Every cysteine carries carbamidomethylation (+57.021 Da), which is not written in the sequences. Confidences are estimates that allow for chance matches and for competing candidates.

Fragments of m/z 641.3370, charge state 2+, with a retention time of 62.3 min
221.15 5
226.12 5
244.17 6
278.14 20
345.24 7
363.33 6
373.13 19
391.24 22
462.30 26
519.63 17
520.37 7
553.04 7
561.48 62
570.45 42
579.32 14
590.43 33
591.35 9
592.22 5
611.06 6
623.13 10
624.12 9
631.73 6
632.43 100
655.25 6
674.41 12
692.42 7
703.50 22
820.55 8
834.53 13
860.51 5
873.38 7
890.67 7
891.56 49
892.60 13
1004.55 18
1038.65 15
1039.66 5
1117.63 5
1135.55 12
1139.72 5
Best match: AATFGMLQALMK
P(correct): 99%
Molecular formula: C57H96N14O15S2; Calculated monoisotopic mass: 1280.6621 Da; Precursor error: -2.1 ppm; Matched intensity: 81%; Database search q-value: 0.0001; Protein match: Translation initiation factor IF-2, chloroplastic (Tb07.28B13.850, Q57WE3); Residues: 517-528; Taxon: Trypanosoma brucei; Measured neutral mass: 1280.659 Da; Order not fixed by the main ion series: A9-L10
Peak identities: 226.12 (b3-H2O+) | 244.17 (b3+) | 278.14 (y2+) | 363.33 (a4+) | 391.24 (b4+ or y3+) | 462.30 (y4+) | 561.48 (y10-H2O++) | 570.45 (y10++) | 579.32 (b6+) | 590.43 (y5+) | 591.35 (y5+ isotope) | 632.43 (prec-H2O++) | 674.41 (b7-H2O+) | 692.42 (b7+) | 703.50 (y6+) | 820.55 (b8+) | 834.53 (y7+) | 891.56 (y8+) | 892.60 (y8+ isotope) | 1004.55 (b10+) | 1038.65 (y9+) | 1039.66 (y9+ isotope) | 1117.63 (b11-H2O+) | 1135.55 (b11+) | 1139.72 (y10+)

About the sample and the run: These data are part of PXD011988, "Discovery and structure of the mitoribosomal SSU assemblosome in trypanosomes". The sample under study is from Trypanosoma brucei brucei TREU927. Recorded for this sample: strain: TREU927; material: affinity-purified mitoribosomal small subunit assembly intermediate. Digestion: trypsin. MS used: LTQ Orbitrap Elite. MS2 resolution: low (0.5 m/z tolerance).